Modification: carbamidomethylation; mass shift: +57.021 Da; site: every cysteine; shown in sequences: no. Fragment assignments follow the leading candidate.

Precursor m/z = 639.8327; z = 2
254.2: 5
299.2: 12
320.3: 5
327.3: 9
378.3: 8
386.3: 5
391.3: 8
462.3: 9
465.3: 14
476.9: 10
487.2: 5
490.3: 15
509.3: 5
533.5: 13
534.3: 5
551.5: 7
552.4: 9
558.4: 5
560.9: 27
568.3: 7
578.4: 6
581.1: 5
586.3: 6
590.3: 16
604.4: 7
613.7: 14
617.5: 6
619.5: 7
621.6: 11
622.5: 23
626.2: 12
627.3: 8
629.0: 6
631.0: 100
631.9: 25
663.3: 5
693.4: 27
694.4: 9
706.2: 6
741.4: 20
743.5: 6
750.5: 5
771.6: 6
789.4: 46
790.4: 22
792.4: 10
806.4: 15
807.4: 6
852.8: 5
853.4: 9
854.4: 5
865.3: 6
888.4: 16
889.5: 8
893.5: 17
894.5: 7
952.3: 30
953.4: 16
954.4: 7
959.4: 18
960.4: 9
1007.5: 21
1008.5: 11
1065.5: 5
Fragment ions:
378.3  y4
465.3  y5
578.4  y6
693.4  y7
806.4  y8
893.5  y9
1007.5  y10
560.9  y11++
604.4  y12++
386.3  b4
586.3  b6
789.4  y8-NH3
254.2  b3-H2O
568.3  b6-H2O
558.4  a6
631.0  precursor-H2O++
694.4  y7 M+1
790.4  y8-NH3 M+1
807.4  y8 M+1
894.5  y9 M+1
1008.5  y10 M+1
Candidate sequences:
1. ASINSLDLSGSSK, probability 0.99
Modified residues: none
Molecular formula: C52H91N15O22
Monoisotopic mass: 1277.6463 Da
Share of listed intensity explained: 46%
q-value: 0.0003
Order taken from the database: G10-K13

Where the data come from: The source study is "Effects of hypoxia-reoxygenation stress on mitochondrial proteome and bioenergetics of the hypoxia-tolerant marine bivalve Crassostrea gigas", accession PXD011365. Source organism: Magallana gigas. Sample details: material: gill mitochondria; extract: phosphoprotein-enriched mitochondrial proteins. The enzyme used for digestion was trypsin. Fragment masses are of low resolution, good to about 0.5 m/z.